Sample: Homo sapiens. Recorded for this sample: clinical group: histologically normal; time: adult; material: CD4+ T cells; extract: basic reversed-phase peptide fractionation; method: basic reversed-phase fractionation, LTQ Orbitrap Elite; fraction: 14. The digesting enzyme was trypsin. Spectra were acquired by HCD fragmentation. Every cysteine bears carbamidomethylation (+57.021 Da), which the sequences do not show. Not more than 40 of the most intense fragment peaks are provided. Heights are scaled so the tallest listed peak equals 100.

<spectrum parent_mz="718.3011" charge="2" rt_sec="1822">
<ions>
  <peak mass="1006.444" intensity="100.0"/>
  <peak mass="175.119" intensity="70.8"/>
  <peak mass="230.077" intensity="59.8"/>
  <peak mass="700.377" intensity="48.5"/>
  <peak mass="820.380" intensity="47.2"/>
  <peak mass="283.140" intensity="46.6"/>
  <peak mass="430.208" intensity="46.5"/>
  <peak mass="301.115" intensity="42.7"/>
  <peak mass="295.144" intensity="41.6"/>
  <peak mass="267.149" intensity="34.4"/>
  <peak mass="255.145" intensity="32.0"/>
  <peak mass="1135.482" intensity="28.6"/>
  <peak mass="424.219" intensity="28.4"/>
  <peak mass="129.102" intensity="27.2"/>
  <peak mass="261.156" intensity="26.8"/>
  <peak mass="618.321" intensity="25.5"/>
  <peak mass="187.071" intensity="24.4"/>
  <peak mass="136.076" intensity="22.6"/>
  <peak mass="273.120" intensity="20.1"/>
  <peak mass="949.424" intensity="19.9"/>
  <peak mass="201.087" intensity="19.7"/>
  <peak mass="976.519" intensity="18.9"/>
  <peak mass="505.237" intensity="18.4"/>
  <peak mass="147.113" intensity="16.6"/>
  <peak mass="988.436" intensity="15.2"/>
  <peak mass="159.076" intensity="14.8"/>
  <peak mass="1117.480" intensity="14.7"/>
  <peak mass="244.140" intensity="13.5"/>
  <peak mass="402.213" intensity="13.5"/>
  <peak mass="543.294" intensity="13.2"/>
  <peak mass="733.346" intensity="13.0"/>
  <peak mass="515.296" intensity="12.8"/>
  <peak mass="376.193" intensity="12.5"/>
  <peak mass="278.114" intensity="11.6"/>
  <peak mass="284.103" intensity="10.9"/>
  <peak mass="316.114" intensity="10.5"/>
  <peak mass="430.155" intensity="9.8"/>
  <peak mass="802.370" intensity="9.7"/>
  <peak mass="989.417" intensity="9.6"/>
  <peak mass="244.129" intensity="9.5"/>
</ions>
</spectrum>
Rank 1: [+43.0058]-ADAEGESDLENSR (almost certain)
Formula: C54H86N18O28
Theoretical neutral mass: 1434.5859 Da
Intensity explained: 57%
Cleavages seen: 10 of 12
Protein match: Talin-1 (TLN1, Q9Y490)
Organism: Homo sapiens
Observed mass: 1434.588 Da
Explained peaks:
159.076,int. DA-CO
175.119,y1
187.071,int. DA
201.087,int. AE
230.077,b2
244.140,y2-H2O
273.120,a3
301.115,b3
316.114,int. DAE
376.193,y3
430.155,b4
505.237,y4
618.321,y5
733.346,y6
802.370,y7-H2O
820.380,y7
949.424,y8
988.436,y9-H2O
989.417,y9-NH3
1006.444,y9
1117.480,y10-H2O
1135.482,y10